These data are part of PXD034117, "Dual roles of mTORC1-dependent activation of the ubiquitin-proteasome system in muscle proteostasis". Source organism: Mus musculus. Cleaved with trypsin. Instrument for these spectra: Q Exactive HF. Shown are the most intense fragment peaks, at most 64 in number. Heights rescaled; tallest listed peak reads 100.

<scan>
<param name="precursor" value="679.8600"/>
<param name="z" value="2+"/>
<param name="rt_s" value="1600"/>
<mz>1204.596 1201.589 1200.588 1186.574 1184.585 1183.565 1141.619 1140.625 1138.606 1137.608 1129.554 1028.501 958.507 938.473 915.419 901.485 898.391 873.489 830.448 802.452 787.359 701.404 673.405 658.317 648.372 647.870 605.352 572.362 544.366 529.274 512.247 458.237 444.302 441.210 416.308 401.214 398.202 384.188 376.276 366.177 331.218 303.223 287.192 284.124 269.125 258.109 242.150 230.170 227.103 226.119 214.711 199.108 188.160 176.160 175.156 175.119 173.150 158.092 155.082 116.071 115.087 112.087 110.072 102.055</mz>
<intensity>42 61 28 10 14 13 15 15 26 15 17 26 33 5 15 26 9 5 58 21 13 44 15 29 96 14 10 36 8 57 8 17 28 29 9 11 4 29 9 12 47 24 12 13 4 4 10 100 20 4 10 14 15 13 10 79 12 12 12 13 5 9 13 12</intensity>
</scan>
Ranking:
#1 (tmt)-TLQEEAGPER (firm, 99%)
Modified residues: a TMT 6/10/11-plex tag on the N-terminus
Elemental formula: C54[13C]4H96N15[15N]O21
Precursor error: +1.0 ppm
Intensity explained: 63%
Taxon: Mus musculus
Order taken from the database: P8-E9
Peak identities: intact tag 230.170, y1 175.119, b5 830.448, y5 529.274, b1 331.218, b4 701.404, b3 572.362, b7 958.507, y4-NH3 441.210, y6 658.317, y3-NH3 384.188, b2 444.302, b6 901.485, y9 1028.501, a1 303.223, a5 802.452, PE internal 227.103, y4 458.237, y8 915.419, a4 673.405, PE-CO internal 199.108, y7 787.359, GPE internal 284.124, y1-NH3 158.092, imm(E) 102.055, GP internal 155.082, y3 401.214, LQ internal 242.150, imm(R-NH3) 112.087, a2 416.308, y8-NH3 898.391, y5-NH3 512.247, a3 544.366, a6 873.489, AGP internal 226.119, QE internal 258.109